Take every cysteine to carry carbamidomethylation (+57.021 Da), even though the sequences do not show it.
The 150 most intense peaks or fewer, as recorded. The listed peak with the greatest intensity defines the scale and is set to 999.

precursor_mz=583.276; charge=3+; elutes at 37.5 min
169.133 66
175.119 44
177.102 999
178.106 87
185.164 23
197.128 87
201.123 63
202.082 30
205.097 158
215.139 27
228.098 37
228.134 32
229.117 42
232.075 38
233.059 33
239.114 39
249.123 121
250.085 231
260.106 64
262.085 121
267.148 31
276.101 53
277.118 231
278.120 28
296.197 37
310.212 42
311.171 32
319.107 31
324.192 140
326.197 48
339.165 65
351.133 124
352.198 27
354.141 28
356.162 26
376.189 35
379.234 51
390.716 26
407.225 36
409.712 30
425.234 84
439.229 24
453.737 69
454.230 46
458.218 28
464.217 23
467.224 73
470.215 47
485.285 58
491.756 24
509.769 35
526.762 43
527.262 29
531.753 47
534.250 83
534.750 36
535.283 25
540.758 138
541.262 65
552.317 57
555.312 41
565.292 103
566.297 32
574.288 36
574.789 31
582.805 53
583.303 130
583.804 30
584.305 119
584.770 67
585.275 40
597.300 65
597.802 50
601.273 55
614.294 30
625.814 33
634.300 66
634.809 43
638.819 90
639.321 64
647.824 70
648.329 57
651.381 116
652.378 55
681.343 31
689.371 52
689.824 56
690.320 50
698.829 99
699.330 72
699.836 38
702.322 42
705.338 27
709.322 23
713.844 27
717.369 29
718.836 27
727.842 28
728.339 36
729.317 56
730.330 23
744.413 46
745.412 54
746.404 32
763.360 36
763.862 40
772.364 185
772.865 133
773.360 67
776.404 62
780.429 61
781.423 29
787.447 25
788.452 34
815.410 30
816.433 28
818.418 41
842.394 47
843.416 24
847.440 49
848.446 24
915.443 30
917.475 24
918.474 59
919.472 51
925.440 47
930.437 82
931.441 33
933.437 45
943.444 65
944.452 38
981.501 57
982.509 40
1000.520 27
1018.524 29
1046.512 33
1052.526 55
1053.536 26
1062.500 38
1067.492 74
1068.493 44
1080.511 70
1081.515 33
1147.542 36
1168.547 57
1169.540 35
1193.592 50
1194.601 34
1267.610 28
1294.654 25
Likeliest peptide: GFFEVTHDITHLTCA (99%)
Backbone bonds with an ion: 12 of 14
Precursor neutral mass: 1746.806 Da
Termini: one end was not made by the enzyme
Order not fixed by the main ion series: G1-F2, C14-A15
Labelled peaks: y2 250.085; y3 351.133; y4 464.217; y5 601.273; y6 702.322; y7 815.410; y8 930.437; y9 1067.492; y9++ 534.250; y10 1168.547; y11 1267.610; y12++ 698.829; y13++ 772.364; b2 205.097; b10 1147.542; y2-H2O 232.075; y12-H2O++ 689.824; y13-H2O++ 763.360; a2 177.102; int ITH 352.198; int THD 354.141; int FEV 376.189; int EVTH 467.224; a2 isotope 178.106; y9++ isotope 534.750; y12-H2O++ isotope 690.320; y12++ isotope 699.330; y12++ 2nd isotope 699.836; y13-H2O++ isotope 763.862; y13++ isotope 772.865; y13++ 2nd isotope 773.360; y8 isotope 931.441; y9 isotope 1068.493

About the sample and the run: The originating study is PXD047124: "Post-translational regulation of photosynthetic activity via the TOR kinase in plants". The sample derives from Nicotiana benthamiana. Conditions of this sample: material: leaf; treatment: AZD-8055 (TOR inhibitor); dose: 10 µM. Cleaved with trypsin. Fragmentation was carried out by HCD, with Q Exactive as the instrument.